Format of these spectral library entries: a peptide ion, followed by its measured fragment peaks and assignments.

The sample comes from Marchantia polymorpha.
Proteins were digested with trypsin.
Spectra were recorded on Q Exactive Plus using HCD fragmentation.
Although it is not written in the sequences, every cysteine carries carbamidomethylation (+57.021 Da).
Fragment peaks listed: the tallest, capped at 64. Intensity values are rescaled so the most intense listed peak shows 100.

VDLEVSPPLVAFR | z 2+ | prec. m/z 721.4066
101.071 : 5
120.081 : 29 "immonium F"
129.102 : 10
130.085 : 5
136.076 : 4
147.112 : 9
157.133 : 9
159.091 : 5
171.112 : 6 "internal VA"
175.119 : 11 "y1"
185.092 : 4 "internal SP"
185.128 : 9
187.107 : 6 "a2"
201.123 : 13 "internal DL-CO"
205.096 : 8
211.145 : 4 "internal PL"
215.102 : 19 "b2"
215.139 : 8 "internal LE-CO"
217.098 : 4
228.134 : 4
229.118 : 15 "internal DL"
232.075 : 9
243.133 : 29 "internal LE"
244.165 : 38
302.134 : 6
328.186 : 26 "b3"
342.204 : 10 "internal LEV"
358.161 : 19 "internal DLE"
393.222 : 5 "y3"
400.243 : 16 "y7++"
411.222 : 4
429.233 : 12 "a4"
433.206 : 6
454.302 : 23
457.227 : 33 "b4"
526.252 : 7
530.225 : 5
567.382 : 7
585.370 : 26
615.323 : 8
616.317 : 5
659.263 : 4
661.367 : 4
666.455 : 9
698.453 : 23
702.429 : 10 "y6"
728.400 : 6
765.518 : 8
766.524 : 12
782.456 : 5 "y7-NH3"
797.524 : 23
799.480 : 79 "y7"
856.462 : 6
886.513 : 100 "y8"
888.497 : 5
895.562 : 6
910.607 : 14
981.648 : 12
985.580 : 45 "y9"
1009.601 : 6
1110.674 : 6
1114.621 : 16 "y10"
1124.632 : 16
1211.727 : 11
ID confidence: very high, 99%

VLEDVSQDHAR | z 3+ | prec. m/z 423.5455
101.071 : 13 "immonium Q"
102.055 : 23 "immonium E"
110.071 : 7 "immonium H"
129.102 : 21
130.086 : 8
136.075 : 15
143.118 : 66
147.112 : 13
155.081 : 8
171.112 : 30
173.092 : 23
175.118 : 32 "y1"
185.164 : 97 "a2"
187.107 : 24
191.102 : 10
195.087 : 18
199.071 : 9
201.086 : 7
213.159 : 25 "b2"
215.138 : 89
227.066 : 11
234.143 : 7
240.097 : 6
243.133 : 41
245.076 : 33
246.155 : 15 "y2"
258.146 : 10
272.135 : 8
285.126 : 7
286.662 : 6
289.162 : 11
293.146 : 14
298.139 : 10
306.150 : 15
330.177 : 20
347.669 : 7
357.169 : 29 "y6++"
358.155 : 26
383.214 : 32 "y3"
406.703 : 13 "y7++"
415.227 : 9
432.257 : 19
464.219 : 13 "y8++"
475.240 : 33
498.242 : 20 "y4"
519.735 : 24 "y9-H2O++"
520.228 : 9 "y9-NH3++"
528.738 : 16 "y9++"
529.224 : 7
533.301 : 11
585.283 : 23 "y10++"
586.276 : 16
590.324 : 22
603.298 : 100
626.301 : 19 "y5"
656.317 : 20
659.341 : 10
677.356 : 70
696.308 : 8 "y6-NH3"
713.330 : 71 "y6"
715.320 : 10
732.340 : 79
812.395 : 20 "y7"
927.426 : 20 "y8"
ID confidence: very high, 99%

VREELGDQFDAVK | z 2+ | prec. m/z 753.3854
101.071 : 13 "immonium Q"
104.053 : 6
118.525 : 7
120.081 : 32 "immonium F"
120.095 : 5
129.102 : 39 "y1-H2O"
130.086 : 42 "y1-NH3"
136.076 : 17
140.888 : 5
147.101 : 10
147.112 : 100 "y1"
159.076 : 7
170.887 : 6
175.119 : 18
239.149 : 13 "b2-NH3"
246.180 : 28 "y2"
263.102 : 7 "internal FD"
267.008 : 5
288.202 : 7
317.217 : 37 "y3"
408.709 : 9
432.244 : 9 "y4"
464.235 : 8
475.065 : 6
491.297 : 8
514.260 : 16 "b4"
574.471 : 6
579.319 : 7
587.828 : 7
595.275 : 33 "b10++"
627.343 : 11 "b5"
630.792 : 11 "b11++"
631.303 : 9
695.335 : 7 "y12-NH3++"
704.829 : 8
707.361 : 15
721.362 : 6
744.371 : 15 "p-H2O++"
799.390 : 45 "b7"
927.449 : 22 "b8"
1020.428 : 9
1068.097 : 7
1074.524 : 9 "b9"
1189.542 : 68 "b10"
1260.580 : 57 "b11"
1331.632 : 11
1359.660 : 33 "b12"
1548.480 : 6
ID confidence: very high, 99%

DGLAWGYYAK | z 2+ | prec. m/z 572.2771
129.102 : 10 "y1-H2O"
130.065 : 4
130.086 : 6 "y1-NH3"
136.075 : 17 "immonium Y"
143.118 : 4 "internal GL-CO"
145.060 : 7 "a2"
147.112 : 15 "y1"
157.133 : 5 "internal LA-CO"
159.091 : 17 "immonium W"
171.113 : 5 "internal GL"
171.149 : 18
173.055 : 23 "b2"
173.128 : 6
185.128 : 6 "internal LA"
187.087 : 3
199.144 : 6
200.139 : 4 "y2-H2O"
201.123 : 4 "y2-NH3"
218.150 : 25 "y2"
221.093 : 4 "internal GY"
230.128 : 6 "internal AW-CO"
240.134 : 6
241.118 : 3
244.108 : 5 "internal WG"
249.090 : 5
258.122 : 8 "internal AW"
258.145 : 33 "a3"
268.129 : 7 "b3-H2O"
270.145 : 4
286.139 : 87 "b3"
314.113 : 4
315.145 : 9 "internal AWG"
357.176 : 16 "b4"
381.211 : 34 "y3"
384.154 : 17 "internal GYY"
385.679 : 8 "y6-NH3++"
402.245 : 3
407.170 : 15 "internal WGY"
427.196 : 4
433.186 : 3
450.212 : 8
455.192 : 11 "internal GYYA"
478.208 : 7 "internal AWGY"
498.232 : 3
542.241 : 3
543.251 : 4 "b5"
544.273 : 14 "y4"
570.234 : 4 "internal WGYY"
596.248 : 5
601.296 : 70 "y5"
613.274 : 8
631.313 : 6
635.315 : 6
641.270 : 7
684.308 : 3
744.396 : 6
782.375 : 4
787.375 : 84 "y6"
857.482 : 4
858.412 : 100 "y7"
858.584 : 3
895.462 : 6
944.517 : 20
971.498 : 3 "y8"
ID confidence: very high, 99%